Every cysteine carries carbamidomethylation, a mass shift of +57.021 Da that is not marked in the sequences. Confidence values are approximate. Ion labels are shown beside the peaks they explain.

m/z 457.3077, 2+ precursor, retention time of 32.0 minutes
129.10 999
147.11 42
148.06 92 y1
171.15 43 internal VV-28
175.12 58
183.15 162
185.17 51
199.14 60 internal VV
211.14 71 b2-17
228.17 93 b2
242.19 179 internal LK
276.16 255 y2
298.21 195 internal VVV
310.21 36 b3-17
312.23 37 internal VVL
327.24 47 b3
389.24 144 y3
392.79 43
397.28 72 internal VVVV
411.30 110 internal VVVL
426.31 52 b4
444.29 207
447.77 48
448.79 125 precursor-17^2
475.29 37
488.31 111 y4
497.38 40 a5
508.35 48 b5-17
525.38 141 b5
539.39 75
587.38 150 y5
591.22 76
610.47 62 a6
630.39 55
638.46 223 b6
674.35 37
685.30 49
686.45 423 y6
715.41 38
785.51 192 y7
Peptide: KVVVVLKE
Match probability: 99%
Modified residues: none | Molecular formula: C43H80N10O11 | Calculated mass: 912.6008 Da | Mass error: +0.0 ppm | Explained intensity: 60% | Backbone bonds with an ion: 7 of 7 | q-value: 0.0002 | Protein's organism: Dehalococcoides mccartyi | Observed mass: 912.601 Da

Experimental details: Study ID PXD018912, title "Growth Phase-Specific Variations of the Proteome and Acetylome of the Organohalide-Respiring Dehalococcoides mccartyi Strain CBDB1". The sample material stems from Dehalococcoides mccartyi CBDB1. Sample conditions: strain: CBDB1; material: cells; medium: carbonate-buffered synthetic medium with acetate, hydrogen and 1,2,3-trichlorobenzene. Protein digestion was performed with trypsin.